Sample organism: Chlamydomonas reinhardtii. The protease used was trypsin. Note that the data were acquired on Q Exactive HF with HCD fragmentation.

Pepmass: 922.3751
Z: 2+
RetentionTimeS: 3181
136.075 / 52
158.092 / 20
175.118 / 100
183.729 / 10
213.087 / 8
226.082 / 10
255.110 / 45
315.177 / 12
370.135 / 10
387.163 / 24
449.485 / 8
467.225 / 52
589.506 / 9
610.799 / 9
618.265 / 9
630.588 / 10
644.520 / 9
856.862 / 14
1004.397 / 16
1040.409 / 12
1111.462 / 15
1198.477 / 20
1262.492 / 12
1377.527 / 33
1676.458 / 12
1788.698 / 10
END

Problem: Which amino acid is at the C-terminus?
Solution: Arginine, symbol R.

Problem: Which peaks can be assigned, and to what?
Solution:
175.118	y1
467.225	y3
1040.409	y8
1111.462	y9
1198.477	y10
387.163	b3
1004.397	b9
1262.492	b11
1377.527	b12
158.092	y1-NH3
255.110	b2-NH3
370.135	b3-NH3
136.075	imm. Y

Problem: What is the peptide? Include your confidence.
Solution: DRDQMSAAEEEDYER
Certainty: 0.99
Alternatives: none close